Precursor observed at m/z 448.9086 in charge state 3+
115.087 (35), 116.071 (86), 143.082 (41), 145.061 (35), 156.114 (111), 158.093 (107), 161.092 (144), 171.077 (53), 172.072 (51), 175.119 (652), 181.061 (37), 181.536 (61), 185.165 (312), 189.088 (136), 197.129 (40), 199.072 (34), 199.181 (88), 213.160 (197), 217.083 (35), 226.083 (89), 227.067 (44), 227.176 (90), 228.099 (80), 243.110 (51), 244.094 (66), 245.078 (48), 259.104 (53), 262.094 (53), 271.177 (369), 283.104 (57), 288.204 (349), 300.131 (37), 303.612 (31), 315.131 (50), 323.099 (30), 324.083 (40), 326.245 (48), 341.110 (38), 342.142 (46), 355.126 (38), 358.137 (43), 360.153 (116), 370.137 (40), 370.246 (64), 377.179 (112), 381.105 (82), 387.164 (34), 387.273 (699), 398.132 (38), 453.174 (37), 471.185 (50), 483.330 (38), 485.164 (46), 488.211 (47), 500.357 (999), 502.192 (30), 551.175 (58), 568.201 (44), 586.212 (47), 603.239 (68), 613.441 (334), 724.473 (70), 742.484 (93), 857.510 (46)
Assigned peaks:
internal SG 145.061
y1-NH3 158.093
a2 161.092
b2-H2O 171.077
internal GN 172.072
y1 175.119
internal LV-CO 185.165
b2 189.088
internal IL-CO 199.181
internal LV 213.160
internal DE-CO 217.083
internal DE-H2O 227.067
internal IL 227.176
b3-H2O 228.099
internal NQ 243.110
internal QD 244.094
internal DE 245.078
internal SGN 259.104
y2-NH3 271.177
y2 288.204
internal GNQ 300.131
internal ILV 326.245
b4-H2O 342.142
internal NQD 358.137
b4 360.153
y3-NH3 370.246
internal SGNQ 387.164
y3 387.273
b5-NH3 471.185
y4-NH3 483.330
b5 488.211
y4 500.357
b6-NH3 586.212
b6 603.239
y5 613.441
y6-H2O 724.473
y6 742.484
y7 857.510
Sequences that fit:
- TSGNQDEILVIR | 0.99
Modifications: none
Elemental formula: C56H97N17O21
Calculated monoisotopic mass: 1343.7045 Da
Explained intensity: 81%
Cleavages seen: 9 of 11
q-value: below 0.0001
Protein match: Dynamin-1 (Dnm1, P39053)
Organism: Mus musculus

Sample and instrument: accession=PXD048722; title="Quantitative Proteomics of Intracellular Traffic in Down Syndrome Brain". In terms of species, the sample is from Mus musculus. The sample: strain: Ts65Dn x B6C3F1 offspring; material: cerebral cortex synaptic fraction; extract: Triton-insoluble synaptic fraction. Digestion of the proteins employed trypsin. Measurements were performed with Orbitrap Fusion as the instrument.